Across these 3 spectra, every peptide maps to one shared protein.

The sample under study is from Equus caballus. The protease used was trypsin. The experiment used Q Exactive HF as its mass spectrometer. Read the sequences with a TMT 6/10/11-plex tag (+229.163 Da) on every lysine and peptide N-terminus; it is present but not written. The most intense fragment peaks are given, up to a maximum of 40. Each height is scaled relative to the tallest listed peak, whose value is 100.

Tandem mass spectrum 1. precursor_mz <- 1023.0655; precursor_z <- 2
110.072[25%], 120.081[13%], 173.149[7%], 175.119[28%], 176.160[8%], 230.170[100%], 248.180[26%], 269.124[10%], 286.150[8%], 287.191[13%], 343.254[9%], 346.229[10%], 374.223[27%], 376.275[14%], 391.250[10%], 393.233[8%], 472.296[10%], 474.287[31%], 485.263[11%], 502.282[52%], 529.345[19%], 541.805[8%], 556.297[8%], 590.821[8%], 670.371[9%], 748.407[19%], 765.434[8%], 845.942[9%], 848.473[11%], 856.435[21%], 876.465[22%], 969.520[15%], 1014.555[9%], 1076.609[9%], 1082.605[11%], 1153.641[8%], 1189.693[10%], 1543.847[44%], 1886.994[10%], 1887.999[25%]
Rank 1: GSQPAGELLASFELIQR, probability 99%
Ions assigned:
110.072[25%] (?), 120.081[13%] (imm F), 173.149[7%] (?), 175.119[28%] (y1), 176.160[8%] (?), 230.170[100%] (tag ion), 248.180[26%] (?), 269.124[10%] (?), 286.150[8%] (y2-NH3), 287.191[13%] (b1), 343.254[9%] (?), 346.229[10%] (a2), 374.223[27%] (b2), 376.275[14%] (?), 391.250[10%] (?), 393.233[8%] (?), 472.296[10%] (?), 474.287[31%] (a3), 485.263[11%] (?), 502.282[52%] (b3), 529.345[19%] (y4), 541.805[8%] (?), 556.297[8%] (?), 590.821[8%] (?), 670.371[9%] (b5), 748.407[19%] (?), 765.434[8%] (?), 845.942[9%] (?), 848.473[11%] (?), 856.435[21%] (b7), 876.465[22%] (?), 969.520[15%] (b8), 1014.555[9%] (prec-NH3++), 1076.609[9%] (y9), 1082.605[11%] (b9), 1153.641[8%] (b10), 1189.693[10%] (y10), 1543.847[44%] (y14), 1886.994[10%] (?), 1887.999[25%] (?)

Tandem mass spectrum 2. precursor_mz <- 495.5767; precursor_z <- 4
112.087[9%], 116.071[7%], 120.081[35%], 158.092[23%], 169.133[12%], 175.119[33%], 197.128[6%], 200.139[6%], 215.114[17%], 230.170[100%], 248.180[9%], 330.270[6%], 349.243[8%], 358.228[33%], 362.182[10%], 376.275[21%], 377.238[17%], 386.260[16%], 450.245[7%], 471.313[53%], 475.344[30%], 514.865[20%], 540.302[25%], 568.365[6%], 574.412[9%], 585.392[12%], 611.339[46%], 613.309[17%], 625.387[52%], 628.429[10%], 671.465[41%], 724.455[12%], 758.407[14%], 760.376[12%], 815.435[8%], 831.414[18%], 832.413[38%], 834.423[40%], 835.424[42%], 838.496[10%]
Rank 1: QLPGVNIKPVVK, probability 99%
Ions assigned:
112.087[9%] (?), 116.071[7%] (?), 120.081[35%] (?), 158.092[23%] (?), 169.133[12%] (?), 175.119[33%] (?), 197.128[6%] (?), 200.139[6%] (?), 215.114[17%] (?), 230.170[100%] (tag ion), 248.180[9%] (?), 330.270[6%] (?), 349.243[8%] (?), 358.228[33%] (b1), 362.182[10%] (?), 376.275[21%] (y1), 377.238[17%] (?), 386.260[16%] (?), 450.245[7%] (?), 471.313[53%] (b2), 475.344[30%] (y2), 514.865[20%] (y5++), 540.302[25%] (?), 568.365[6%] (b3), 574.412[9%] (y3), 585.392[12%] (NIK internal), 611.339[46%] (?), 613.309[17%] (?), 625.387[52%] (b4), 628.429[10%] (y7++), 671.465[41%] (y4), 724.455[12%] (b5), 758.407[14%] (?), 760.376[12%] (?), 815.435[8%] (?), 831.414[18%] (?), 832.413[38%] (?), 834.423[40%] (?), 835.424[42%] (?), 838.496[10%] (b6)

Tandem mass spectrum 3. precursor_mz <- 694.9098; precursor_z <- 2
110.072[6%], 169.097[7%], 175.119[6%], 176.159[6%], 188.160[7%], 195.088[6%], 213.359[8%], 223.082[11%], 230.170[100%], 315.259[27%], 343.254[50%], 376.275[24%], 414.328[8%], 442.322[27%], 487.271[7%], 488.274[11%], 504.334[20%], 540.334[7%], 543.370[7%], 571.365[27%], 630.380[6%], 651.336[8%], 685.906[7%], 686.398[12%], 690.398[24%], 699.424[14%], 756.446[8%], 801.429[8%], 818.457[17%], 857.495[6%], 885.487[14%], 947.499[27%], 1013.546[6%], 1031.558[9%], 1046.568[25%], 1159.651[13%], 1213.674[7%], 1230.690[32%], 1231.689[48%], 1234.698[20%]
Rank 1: LVEQGEQK, probability 99%
Ions assigned:
110.072[6%] (?), 169.097[7%] (?), 175.119[6%] (?), 176.159[6%] (?), 188.160[7%] (?), 195.088[6%] (?), 213.359[8%] (?), 223.082[11%] (?), 230.170[100%] (tag ion), 315.259[27%] (a1), 343.254[50%] (b1), 376.275[24%] (y1), 414.328[8%] (a2), 442.322[27%] (b2), 487.271[7%] (?), 488.274[11%] (?), 504.334[20%] (y2), 540.334[7%] (?), 543.370[7%] (a3), 571.365[27%] (b3), 630.380[6%] (?), 651.336[8%] (?), 685.906[7%] (prec-H2O++), 686.398[12%] (prec-NH3++), 690.398[24%] (y4), 699.424[14%] (b4), 756.446[8%] (b5), 801.429[8%] (y5-NH3), 818.457[17%] (y5), 857.495[6%] (a6), 885.487[14%] (b6), 947.499[27%] (y6), 1013.546[6%] (b7), 1031.558[9%] (?), 1046.568[25%] (y7), 1159.651[13%] (?), 1213.674[7%] (?), 1230.690[32%] (?), 1231.689[48%] (?), 1234.698[20%] (?)

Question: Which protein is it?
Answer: Dysferlin (DYSF, A0A9L0R8C2).